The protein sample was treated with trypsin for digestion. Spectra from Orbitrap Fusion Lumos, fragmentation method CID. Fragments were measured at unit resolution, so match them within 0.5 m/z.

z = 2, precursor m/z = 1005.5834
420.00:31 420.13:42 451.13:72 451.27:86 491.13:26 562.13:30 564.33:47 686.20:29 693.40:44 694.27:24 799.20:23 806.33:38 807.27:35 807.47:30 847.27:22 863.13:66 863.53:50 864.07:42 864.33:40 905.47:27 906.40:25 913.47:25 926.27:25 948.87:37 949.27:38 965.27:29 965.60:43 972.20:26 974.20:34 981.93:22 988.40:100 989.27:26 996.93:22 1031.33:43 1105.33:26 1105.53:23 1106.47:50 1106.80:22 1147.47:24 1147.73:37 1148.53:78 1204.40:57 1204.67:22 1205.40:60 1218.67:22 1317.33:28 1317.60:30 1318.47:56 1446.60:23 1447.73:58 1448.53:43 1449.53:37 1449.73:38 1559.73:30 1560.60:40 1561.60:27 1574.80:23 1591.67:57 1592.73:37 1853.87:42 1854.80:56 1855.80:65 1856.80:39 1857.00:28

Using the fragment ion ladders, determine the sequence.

Precursor at m/z 1005.5834 and 2+, hence neutral mass 2009.152 Da.

Series: y; read from: C-terminus; start: water plus a proton (19.018):
y1 451.27: +432.25 = K(+304.21)
y2 564.33: +113.06 = L/I
y3 693.40: +129.07 = E
y4 806.33: +112.93 = L/I
y5 905.47: +99.14 = V
y(n) 1147.73: +242.26 = possibly E + L/I, or N + Q
Subtracting the last y ion from MH+: 862.43 = an unread stretch

b ladder, read from the N-terminal end, beginning with a proton (1.007):
b1 420.13: +419.12 = D with the terminal +304.21
b2 491.13: +71.00 = A
b3 562.13: +71.00 = A
b(n) 863.53: +301.40 = possibly D + W
b(n) 1105.33: +241.80 = possibly E + L/I, or N + Q
b(n) 1204.40: +99.07 = V
b(n) 1317.60: +113.20 = L/I
b(n) 1446.60: +129.00 = E
b(n) 1559.73: +113.13 = L/I
MH+ less water exceeds the last b ion by 432.42, corresponding to K(+304.21)

Together the steps give (+304.21)-DAA[301.40 Da][241.80 Da]VLELK(+304.21), with each open stretch written as its mass. I and L are not distinguished.

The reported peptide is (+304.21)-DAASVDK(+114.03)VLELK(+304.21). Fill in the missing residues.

301.40: SVD, 301.127 by calculation
241.80: K(+114.03), 242.127 by calculation
The peptide's calculated mass is 2009.154 Da.

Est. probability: 90%
Matched peaks:
b(1): 420.13
y(1): 451.27
b(2): 491.13
b(3): 562.13
y(2): 564.33
y(3): 693.40
y(3) isotope: 694.27
y(4): 806.33
b(6): 863.53
y(5): 905.47
b(7): 1105.33
y(6): 1147.73
b(8): 1204.40
b(9): 1317.60
b(10): 1446.60
b(11): 1559.73